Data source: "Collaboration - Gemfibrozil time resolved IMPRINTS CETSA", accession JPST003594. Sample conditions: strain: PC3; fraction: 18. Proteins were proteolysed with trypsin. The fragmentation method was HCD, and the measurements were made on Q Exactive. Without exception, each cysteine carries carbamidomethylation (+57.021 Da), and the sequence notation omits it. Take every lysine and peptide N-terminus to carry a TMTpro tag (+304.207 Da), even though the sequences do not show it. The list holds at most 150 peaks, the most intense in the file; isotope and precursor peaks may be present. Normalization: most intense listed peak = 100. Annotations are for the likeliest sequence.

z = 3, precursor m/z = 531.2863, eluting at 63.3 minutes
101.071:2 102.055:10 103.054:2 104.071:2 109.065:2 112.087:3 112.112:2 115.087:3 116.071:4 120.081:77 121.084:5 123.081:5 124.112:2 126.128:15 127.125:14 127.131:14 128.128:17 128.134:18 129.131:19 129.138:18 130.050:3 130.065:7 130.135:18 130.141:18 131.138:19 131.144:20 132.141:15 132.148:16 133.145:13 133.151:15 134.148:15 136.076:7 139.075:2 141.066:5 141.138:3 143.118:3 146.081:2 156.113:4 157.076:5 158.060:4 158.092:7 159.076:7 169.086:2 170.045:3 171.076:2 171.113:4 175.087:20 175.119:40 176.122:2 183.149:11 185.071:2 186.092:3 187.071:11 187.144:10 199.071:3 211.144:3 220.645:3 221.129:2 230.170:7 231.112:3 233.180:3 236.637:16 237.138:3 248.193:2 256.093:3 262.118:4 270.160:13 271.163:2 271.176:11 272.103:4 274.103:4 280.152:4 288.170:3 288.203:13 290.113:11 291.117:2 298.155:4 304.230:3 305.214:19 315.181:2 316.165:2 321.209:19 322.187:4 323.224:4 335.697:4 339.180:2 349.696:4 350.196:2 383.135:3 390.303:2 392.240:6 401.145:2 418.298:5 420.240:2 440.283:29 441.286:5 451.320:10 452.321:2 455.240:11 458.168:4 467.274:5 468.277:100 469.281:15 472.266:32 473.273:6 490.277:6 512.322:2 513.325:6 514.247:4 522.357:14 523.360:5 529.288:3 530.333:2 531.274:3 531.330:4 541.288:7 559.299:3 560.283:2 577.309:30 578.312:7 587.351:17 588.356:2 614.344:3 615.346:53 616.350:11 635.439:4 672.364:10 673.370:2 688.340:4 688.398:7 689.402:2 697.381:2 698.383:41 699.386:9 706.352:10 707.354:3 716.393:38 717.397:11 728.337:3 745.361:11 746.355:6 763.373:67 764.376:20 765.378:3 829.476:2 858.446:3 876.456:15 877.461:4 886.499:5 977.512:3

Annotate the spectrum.
175.119: y1
288.203: y2
490.277: y3
577.309: y4
706.352: y5
763.373: y6
876.456: y7
977.512: y8
468.277: b1
615.346: b2
716.393: b3
829.476: b4
886.499: b5
158.092: y1-NH3
271.176: y2-NH3
472.266: y3-H2O
559.299: y4-H2O
560.283: y4-NH3
280.152: y4-H2O++
688.340: y5-H2O
745.361: y6-H2O
858.446: y7-H2O
698.383: b3-H2O
440.283: a1
587.351: a2
688.398: a3
143.118: int(LG-CO)
159.076: int(GE-CO)
171.113: int(LG)
187.071: int(GE)
256.093: int(GES-H2O)
262.118: int(SW[Oxidation]-CO)
272.103: int(SW[Oxidation]-H2O)
274.103: int(GES)
288.170: int(W[Oxidation]L-CO)
290.113: int(SW[Oxidation])
316.165: int(W[Oxidation]L)
102.055: E immonium
112.087: R-NH3 immonium
120.081: F immonium
136.076: Y immonium
305.214: whole tag
126.128: reporter
127.125: reporter
127.131: reporter
128.128: reporter
128.134: reporter
129.131: reporter
129.138: reporter
130.135: reporter
130.141: reporter
131.138: reporter
131.144: reporter
132.141: reporter
132.148: reporter
133.145: reporter
133.151: reporter
134.148: reporter
121.084: F immonium isotope
176.122: y1 isotope
291.117: int(SW[Oxidation]) isotope
441.286: a1 isotope
469.281: b1 isotope
473.273: y3-H2O isotope
578.312: y4 isotope
588.356: a2 isotope
616.350: b2 isotope
689.402: a3 isotope
699.386: b3-H2O isotope
707.354: y5 isotope
717.397: b3 isotope
764.376: y6 isotope
765.378: y6 2nd isotope
877.461: y7 isotope

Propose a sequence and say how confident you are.
1. YFTLGESW[Oxidation]LR - probable

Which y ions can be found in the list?
y1, y2, y3, y4, y5, y6, y7 and y8.

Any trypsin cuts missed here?
Zero.